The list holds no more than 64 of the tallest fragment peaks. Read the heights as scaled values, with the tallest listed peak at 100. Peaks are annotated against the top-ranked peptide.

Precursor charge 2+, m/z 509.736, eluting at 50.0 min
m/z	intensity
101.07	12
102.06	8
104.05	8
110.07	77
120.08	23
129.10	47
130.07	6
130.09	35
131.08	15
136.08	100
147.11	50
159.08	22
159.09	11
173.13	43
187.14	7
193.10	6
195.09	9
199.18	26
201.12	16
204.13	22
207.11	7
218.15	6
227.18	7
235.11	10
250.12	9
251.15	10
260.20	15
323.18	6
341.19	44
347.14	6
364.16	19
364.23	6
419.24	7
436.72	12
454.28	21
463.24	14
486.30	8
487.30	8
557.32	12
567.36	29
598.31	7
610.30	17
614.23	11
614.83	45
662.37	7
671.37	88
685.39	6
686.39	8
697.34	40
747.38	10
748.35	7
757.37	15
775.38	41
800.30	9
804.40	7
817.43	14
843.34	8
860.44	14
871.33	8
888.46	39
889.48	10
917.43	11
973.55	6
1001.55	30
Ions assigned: 147.11: y(1), 250.12: y(2), 364.16: y(3), 463.24: y(4), 610.30: y(5), 697.34: y(6), 917.43: y(8), 159.08: b(2), 129.10: y(1)-H2O, 130.09: y(1)-NH3, 347.14: y(3)-NH3, 131.08: a(2), 120.08: Imm-F, 136.08: Imm-Y
Assignment: TGYSFVNCK
Reliability: 99%
Modified residues: none
Monoisotopic mass: 1017.4590 Da
Share of listed intensity explained: 32%
Bonds covered: 8 of 8
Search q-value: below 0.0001
Protein's organism: Mus musculus

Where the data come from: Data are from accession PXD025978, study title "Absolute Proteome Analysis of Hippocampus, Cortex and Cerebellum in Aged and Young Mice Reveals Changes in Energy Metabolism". Organism(s): Mus musculus. Sample details: strain: C57BL/10J; extract: SDS lysate, MED FASP LysC and trypsin digest. The protein sample was treated with trypsin for digestion. Acquisition details: instrument Q Exactive HF, fragmentation HCD.